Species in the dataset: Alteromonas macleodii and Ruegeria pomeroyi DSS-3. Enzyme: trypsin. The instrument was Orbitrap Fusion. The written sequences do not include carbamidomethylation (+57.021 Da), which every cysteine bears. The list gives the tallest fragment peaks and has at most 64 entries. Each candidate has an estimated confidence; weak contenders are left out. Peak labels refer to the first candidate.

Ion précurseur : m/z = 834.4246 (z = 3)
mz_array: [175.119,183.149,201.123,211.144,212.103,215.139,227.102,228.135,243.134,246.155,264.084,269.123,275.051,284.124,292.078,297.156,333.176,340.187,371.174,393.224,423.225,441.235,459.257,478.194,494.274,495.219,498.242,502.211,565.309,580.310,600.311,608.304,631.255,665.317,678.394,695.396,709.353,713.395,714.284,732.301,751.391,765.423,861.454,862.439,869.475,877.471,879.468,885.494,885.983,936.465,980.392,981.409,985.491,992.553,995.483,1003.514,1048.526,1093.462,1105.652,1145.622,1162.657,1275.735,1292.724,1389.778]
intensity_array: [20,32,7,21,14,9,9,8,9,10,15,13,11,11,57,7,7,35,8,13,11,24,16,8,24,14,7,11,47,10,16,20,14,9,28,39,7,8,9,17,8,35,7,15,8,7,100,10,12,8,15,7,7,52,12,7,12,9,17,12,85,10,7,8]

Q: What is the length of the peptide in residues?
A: Its length is 23 residues.

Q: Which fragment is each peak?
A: 175.119 is y1, 183.149 is PI-CO internal, 201.123 is SL internal, 211.144 is PI internal, 212.103 is PN internal, 215.139 is IE-CO internal, 227.102 is PE internal, 228.135 is NI internal, 243.134 is IE internal, 246.155 is y2, 264.084 is a2, 269.123 is GPN internal, 284.124 is PEG internal, 292.078 is b2, 340.187 is PIE internal, 371.174 is CPI internal, 393.224 is y3, 441.235 is PIET internal, 494.274 is y4, 495.219 is PEGPN internal, 502.211 is b4, 565.309 is y5, 608.304 is PEGPNI internal, 631.255 is b5, 678.394 is y6, 695.396 is y13++, 714.284 is b6-H2O, 732.301 is b6, 765.423 is y7, 861.454 is y8-H2O, 862.439 is y8-NH3, 879.468 is y8, 992.553 is y9, 1145.622 is y11-NH3, 1162.657 is y11, 1275.735 is y12, 1389.778 is y13

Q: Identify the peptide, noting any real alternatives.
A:
1. MCPIETPEGPNIGLINSLATFAR	confident

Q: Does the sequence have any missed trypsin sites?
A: Zero.

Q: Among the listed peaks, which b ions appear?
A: b2, b4, b5 and b6.